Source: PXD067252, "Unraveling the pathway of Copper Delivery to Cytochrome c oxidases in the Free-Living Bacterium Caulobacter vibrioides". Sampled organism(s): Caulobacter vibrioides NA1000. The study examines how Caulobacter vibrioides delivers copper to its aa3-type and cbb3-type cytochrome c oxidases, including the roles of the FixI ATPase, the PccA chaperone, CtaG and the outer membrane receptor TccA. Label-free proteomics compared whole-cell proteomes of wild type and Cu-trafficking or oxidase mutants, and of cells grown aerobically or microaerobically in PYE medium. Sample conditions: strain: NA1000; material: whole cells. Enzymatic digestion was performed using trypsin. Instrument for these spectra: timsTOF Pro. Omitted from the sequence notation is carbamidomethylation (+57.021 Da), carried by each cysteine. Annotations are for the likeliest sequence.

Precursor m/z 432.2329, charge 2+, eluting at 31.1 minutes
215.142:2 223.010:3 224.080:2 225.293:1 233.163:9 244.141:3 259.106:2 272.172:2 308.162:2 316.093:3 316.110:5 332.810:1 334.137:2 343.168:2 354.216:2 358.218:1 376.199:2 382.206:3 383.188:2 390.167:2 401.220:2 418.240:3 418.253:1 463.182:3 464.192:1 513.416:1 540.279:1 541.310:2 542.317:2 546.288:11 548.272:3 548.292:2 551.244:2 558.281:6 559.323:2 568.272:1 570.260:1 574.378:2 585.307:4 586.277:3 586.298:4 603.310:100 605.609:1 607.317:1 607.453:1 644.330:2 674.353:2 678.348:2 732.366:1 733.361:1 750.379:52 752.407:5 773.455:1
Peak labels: 546.288 y4, 603.310 y5, 750.379 y6, 585.307 y5-H2O, 586.277 y5-NH3, 732.366 y6-H2O, 733.361 y6-NH3, 233.163 a2, 334.137 internal FGE, 463.182 internal FGEE
Peptide: LFGEELR
Chance of being right: 0.85
Could also be: nothing close
Molecular formula: C39H62N10O12; Monoisotopic mass: 862.4549 Da; Matched intensity: 67%; Bond coverage: 3 of 6; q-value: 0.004; Protein match: aldehyde dehydrogenase (NAD(+)) (CCNA_01274, A0A0H3C7Q9); Stretches of unproven order: E4-R7